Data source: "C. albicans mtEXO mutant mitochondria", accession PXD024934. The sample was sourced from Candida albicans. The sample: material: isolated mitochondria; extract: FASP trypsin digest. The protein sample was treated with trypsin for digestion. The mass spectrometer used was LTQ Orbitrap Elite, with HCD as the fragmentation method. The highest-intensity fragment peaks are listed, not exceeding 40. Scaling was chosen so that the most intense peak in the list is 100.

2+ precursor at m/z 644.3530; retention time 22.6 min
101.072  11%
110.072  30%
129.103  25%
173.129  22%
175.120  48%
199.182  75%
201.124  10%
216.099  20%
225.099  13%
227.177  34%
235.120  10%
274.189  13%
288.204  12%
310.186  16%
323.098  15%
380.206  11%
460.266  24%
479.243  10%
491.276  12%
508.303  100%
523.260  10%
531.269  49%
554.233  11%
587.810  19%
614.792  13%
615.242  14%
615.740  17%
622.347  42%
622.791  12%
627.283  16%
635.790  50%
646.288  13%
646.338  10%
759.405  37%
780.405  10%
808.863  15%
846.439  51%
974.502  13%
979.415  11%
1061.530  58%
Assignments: 175.120 -> y_1 +R | 274.189 -> y_2 +V | 508.303 -> y_4 +PH | 622.347 -> y_5 +N | 759.405 -> y_6 +H | 380.206 -> y_6^2+ | 846.439 -> y_7 +S | 974.502 -> y_8 +Q | 1061.530 -> y_9 +S | 531.269 -> y_9^2+ | 587.810 -> y_10^2+ +L | 227.177 -> b_2 +LL | 780.405 -> b_7 | 491.276 -> y_4-NH3 | 479.243 -> y_8-NH3^2+ | 199.182 -> a_2 | 173.129 -> int. LS-CO | 201.124 -> int. LS | 216.099 -> int. SQ | 225.099 -> int. SH | 235.120 -> int. PH | 101.072 -> imm(Q) | 110.072 -> imm(H)
Suggested sequence: LLSQSHNPHVR
Estimated confidence: almost certain
Mods: none; Formula: C55H90N20O16; Monoisotopic mass: 1286.6844 Da; Matched intensity: 71%; Backbone bonds with an ion: 9 of 10; Source protein: 26S proteasome regulatory subunit RPN2 (RPN2, Q5A3L0); Organism: Candida albicans; Precursor neutral mass: 1286.691 Da; Stretches of unproven order: P8-H9